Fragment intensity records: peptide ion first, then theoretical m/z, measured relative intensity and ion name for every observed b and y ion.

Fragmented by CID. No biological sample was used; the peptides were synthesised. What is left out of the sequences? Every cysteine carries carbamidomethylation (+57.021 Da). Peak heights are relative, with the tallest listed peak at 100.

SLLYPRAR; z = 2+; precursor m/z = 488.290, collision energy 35
175.119:32.01 (y_1)
201.123:64.99 (b_2)
246.156:11.00 (y_2)
250.159:27.00 (y_4²⁺)
314.207:58.01 (b_3)
331.690:52.00 (y_5²⁺)
365.716:2.00 (b_6²⁺)
388.232:58.98 (y_6²⁺)
401.235:6.00 (b_7²⁺)
402.257:9.00 (y_3)
444.774:24.00 (y_7²⁺)
477.271:11.00 (b_4)
499.310:100.00 (y_4)
574.324:5.00 (b_5)
662.373:58.98 (y_5)
730.425:13.00 (b_6)
775.457:33.01 (y_6)
801.462:24.00 (b_7)

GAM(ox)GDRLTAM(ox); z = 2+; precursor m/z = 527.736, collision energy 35
166.053:47.00 (y_1)
237.090:60.99 (y_2)
276.101:10.00 (b_3)
333.123:4.00 (b_4)
338.138:21.00 (y_3)
409.695:3.00 (b_8²⁺)
445.213:11.00 (b_9²⁺)
448.150:7.00 (b_5)
451.222:9.00 (y_4)
463.707:95.02 (y_8²⁺)
499.226:9.00 (y_9²⁺)
604.251:12.00 (b_6)
607.323:12.00 (y_5)
717.335:42.99 (b_7)
722.350:10.00 (y_6)
779.372:64.01 (y_7)
818.383:100.00 (b_8)
889.420:96.00 (b_9)
926.407:4.00 (y_8)

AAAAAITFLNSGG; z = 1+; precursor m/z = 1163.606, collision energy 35
469.277:5.00 (b_6)
570.325:5.00 (b_7)
594.288:4.00 (y_6)
695.336:18.99 (y_7)
717.393:39.99 (b_8)
808.420:7.00 (y_8)
830.477:58.98 (b_9)
879.457:6.00 (y_9)
944.520:35.01 (b_10)
950.494:3.00 (y_10)
1021.531:3.00 (y_11)
1031.552:100.00 (b_11)
1088.573:48.00 (b_12)

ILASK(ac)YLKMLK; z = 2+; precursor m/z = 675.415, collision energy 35
227.175:9.00 (b_2)
260.197:8.00 (y_2)
298.213:5.00 (b_3)
316.712:1.00 (y_5²⁺)
385.245:2.00 (b_4)
391.237:21.00 (y_3)
398.243:4.00 (y_6²⁺)
416.252:3.00 (b_7²⁺)
480.300:3.00 (b_8²⁺)
483.296:5.00 (y_7²⁺)
519.332:21.00 (y_4)
526.812:23.00 (y_8²⁺)
545.820:5.00 (b_9²⁺)
555.350:5.00 (b_5)
562.331:100.00 (y_9²⁺)
602.362:3.00 (b_10²⁺)
618.873:42.99 (y_10²⁺)
632.416:15.00 (y_5)
718.413:7.00 (b_6)
795.480:28.00 (y_6)
831.497:14.00 (b_7)
959.592:13.00 (b_8)
965.585:13.00 (y_7)
1052.617:31.01 (y_8)
1090.633:31.01 (b_9)
1123.654:58.98 (y_9)
1203.717:47.00 (b_10)
1236.738:3.00 (y_10)

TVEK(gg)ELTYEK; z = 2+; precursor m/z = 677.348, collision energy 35
201.123:6.00 (b_2)
276.155:11.00 (y_2)
330.166:7.00 (b_3)
439.219:48.00 (y_3)
512.769:10.00 (y_7²⁺)
540.266:97.02 (y_4)
572.304:17.00 (b_4)
577.290:100.00 (y_8²⁺)
626.825:17.00 (y_9²⁺)
653.350:37.01 (y_5)
701.346:13.00 (b_5)
782.393:66.02 (y_6)
814.430:37.99 (b_6)
915.478:25.00 (b_7)
1024.531:43.99 (y_7)
1078.542:14.00 (b_8)
1153.573:77.00 (y_8)
1207.584:22.00 (b_9)

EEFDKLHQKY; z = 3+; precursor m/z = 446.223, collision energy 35
182.081:16.85 (y_1)
259.092:10.53 (b_2)
288.150:8.42 (y_4²⁺)
310.176:1.05 (y_2)
344.692:7.37 (y_5²⁺)
408.740:56.84 (y_6²⁺)
438.235:4.21 (y_3)
466.253:28.42 (y_7²⁺)
514.246:1.05 (b_8²⁺)
521.188:2.11 (b_4)
539.788:100.00 (y_8²⁺)
575.294:6.32 (y_4)
578.293:61.04 (b_9²⁺)
604.309:4.21 (y_9²⁺)

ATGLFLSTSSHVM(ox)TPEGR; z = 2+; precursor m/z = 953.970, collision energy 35
458.236:46.44 (y_4)
490.266:7.14 (b_5)
515.243:7.14 (y_9²⁺)
558.759:7.14 (y_10²⁺)
559.283:39.28 (y_5)
603.350:10.71 (b_6)
652.799:10.71 (y_12²⁺)
690.382:3.57 (b_7)
706.319:57.13 (y_6)
709.341:17.86 (y_13²⁺)
773.882:10.71 (b_15²⁺)
782.875:35.72 (y_14²⁺)
805.387:42.85 (y_7)
839.417:7.14 (y_15²⁺)
867.928:28.56 (y_16²⁺)
878.462:17.86 (b_9)
918.451:7.14 (y_17²⁺)
942.446:32.15 (y_8)
965.494:10.71 (b_10)
1029.478:50.00 (y_9)
1102.553:28.56 (b_11)
1116.510:57.13 (y_10)
1201.621:64.31 (b_12)
1217.558:53.56 (y_11)
1304.590:100.00 (y_12)
1348.657:32.15 (b_13)
1417.674:39.28 (y_13)
1449.704:32.15 (b_14)
1564.742:14.28 (y_14)
1675.800:17.86 (b_16)

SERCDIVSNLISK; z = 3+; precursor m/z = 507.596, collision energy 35
217.082:2.00 (b_2)
234.145:7.00 (y_2)
324.624:8.00 (b_5²⁺)
331.198:8.00 (y_6²⁺)
347.229:7.00 (y_3)
373.183:2.00 (b_3)
381.166:81.98 (b_6²⁺)
430.700:54.98 (b_7²⁺)
437.274:2.00 (y_8²⁺)
460.313:6.00 (y_4)
474.216:8.00 (b_8²⁺)
531.238:2.00 (b_9²⁺)
533.214:2.00 (b_4)
574.356:14.00 (y_5)
587.780:11.00 (b_10²⁺)
644.322:17.00 (b_11²⁺)
648.241:14.00 (b_5)
652.853:7.00 (y_11²⁺)
661.388:100.00 (y_6)
687.838:8.00 (b_12²⁺)
760.456:60.99 (y_7)
761.325:62.01 (b_6)
860.393:5.00 (b_7)

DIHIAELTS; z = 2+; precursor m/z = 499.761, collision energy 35
207.098:10.00 (y_2)
229.118:15.00 (b_2)
320.182:4.00 (y_3)
366.177:2.00 (b_3)
385.706:2.00 (y_7²⁺)
396.716:2.00 (b_7²⁺)
447.240:100.00 (b_8²⁺)
449.224:3.00 (y_4)
550.298:3.00 (b_5)
633.345:1.00 (y_6)
679.341:9.00 (b_6)
770.404:40.99 (y_7)
792.425:25.00 (b_7)
893.473:18.01 (b_8)

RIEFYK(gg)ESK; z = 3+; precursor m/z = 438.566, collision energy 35
135.600:20.00 (b_2²⁺)
147.113:5.00 (y_1)
200.121:1.00 (b_3²⁺)
234.145:39.99 (y_2)
270.192:6.00 (b_2)
303.166:13.00 (y_4²⁺)
355.187:3.00 (b_5²⁺)
363.187:33.01 (y_3)
384.698:23.00 (y_5²⁺)
399.235:47.00 (b_3)
458.232:24.00 (y_6²⁺)
476.256:18.99 (b_6²⁺)
522.753:1.00 (y_7²⁺)
540.777:30.00 (b_7²⁺)
546.303:100.00 (b_4)
579.295:1.00 (y_8²⁺)
584.293:14.00 (b_8²⁺)
605.325:68.99 (y_4)
709.367:42.99 (b_5)
768.389:9.00 (y_5)
915.457:1.00 (y_6)

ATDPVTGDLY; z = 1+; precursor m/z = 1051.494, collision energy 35
484.240:4.00 (b_5)
568.261:15.00 (y_5)
585.288:11.00 (b_6)
642.309:6.00 (b_7)
757.336:32.01 (b_8)
764.383:36.01 (y_7)
870.420:100.00 (b_9)
879.409:9.00 (y_8)

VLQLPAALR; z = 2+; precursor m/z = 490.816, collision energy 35
175.119:1.00 (y_1)
213.160:5.00 (b_2)
264.169:4.00 (y_5²⁺)
288.203:2.00 (y_2)
320.711:1.00 (y_6²⁺)
341.218:11.00 (b_3)
359.240:1.00 (y_3)
384.740:9.00 (y_7²⁺)
430.277:1.00 (y_4)
441.282:3.00 (y_8²⁺)
454.302:13.00 (b_4)
527.330:100.00 (y_5)
640.414:16.00 (y_6)
768.473:13.00 (y_7)

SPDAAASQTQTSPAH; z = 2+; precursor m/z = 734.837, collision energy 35
227.114:2.00 (y_2)
300.119:11.00 (b_3)
324.167:25.00 (y_3)
371.156:14.00 (b_4)
411.199:21.00 (y_4)
442.193:24.00 (b_5)
478.725:2.00 (y_9²⁺)
512.246:22.00 (y_5)
513.230:35.01 (b_6)
514.244:5.00 (y_10²⁺)
549.762:2.00 (y_11²⁺)
585.281:4.00 (y_12²⁺)
600.262:15.00 (b_7)
640.305:13.00 (y_6)
642.794:8.00 (y_13²⁺)
691.321:8.00 (y_14²⁺)
741.353:16.00 (y_7)
829.369:7.00 (b_9)
869.411:42.99 (y_8)
956.443:100.00 (y_9)
957.427:47.00 (b_10)
1027.480:97.02 (y_10)
1058.475:13.00 (b_11)
1098.517:43.99 (y_11)
1145.507:22.00 (b_12)
1169.555:13.00 (y_12)
1284.582:4.00 (y_13)
1313.597:10.00 (b_14)

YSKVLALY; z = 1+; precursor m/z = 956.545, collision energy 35
379.198:2.00 (b_3)
478.266:8.00 (b_4)
591.350:12.00 (b_5)
662.387:29.00 (b_6)
706.450:4.00 (y_6)
775.471:100.00 (b_7)
793.482:1.00 (y_7)